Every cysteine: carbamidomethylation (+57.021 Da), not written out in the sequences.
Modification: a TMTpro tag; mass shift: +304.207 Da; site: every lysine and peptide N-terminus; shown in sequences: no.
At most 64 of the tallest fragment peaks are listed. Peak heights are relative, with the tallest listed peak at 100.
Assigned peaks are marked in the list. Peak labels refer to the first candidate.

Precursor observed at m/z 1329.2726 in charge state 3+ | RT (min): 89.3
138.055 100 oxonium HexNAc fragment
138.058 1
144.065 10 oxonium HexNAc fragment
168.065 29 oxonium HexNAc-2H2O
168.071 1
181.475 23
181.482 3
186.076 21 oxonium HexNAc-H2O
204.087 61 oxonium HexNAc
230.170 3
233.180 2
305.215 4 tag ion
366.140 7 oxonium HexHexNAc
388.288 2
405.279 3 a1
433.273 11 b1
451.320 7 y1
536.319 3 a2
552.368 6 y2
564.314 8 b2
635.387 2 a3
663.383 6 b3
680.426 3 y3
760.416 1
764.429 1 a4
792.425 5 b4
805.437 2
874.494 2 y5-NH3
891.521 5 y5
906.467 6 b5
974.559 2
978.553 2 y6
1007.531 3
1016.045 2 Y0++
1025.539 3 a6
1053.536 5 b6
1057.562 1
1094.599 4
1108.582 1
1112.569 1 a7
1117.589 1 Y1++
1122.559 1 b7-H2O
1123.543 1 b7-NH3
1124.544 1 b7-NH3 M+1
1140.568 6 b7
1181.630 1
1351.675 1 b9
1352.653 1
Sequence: QMVENFSPNQTK with an N-glycan of about 1955 Da, composition not settled (probable, 90%)
Measured neutral mass: 3984.796 Da

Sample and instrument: The study covers Homo sapiens and Mus musculus. Sample details: run type: fraction series; material: hippocampus; tmt channels: wild type and Crbn knockout mice (4 each); fraction: 7. Digestion: trypsin. Instrument and fragmentation method: Orbitrap Eclipse, HCD.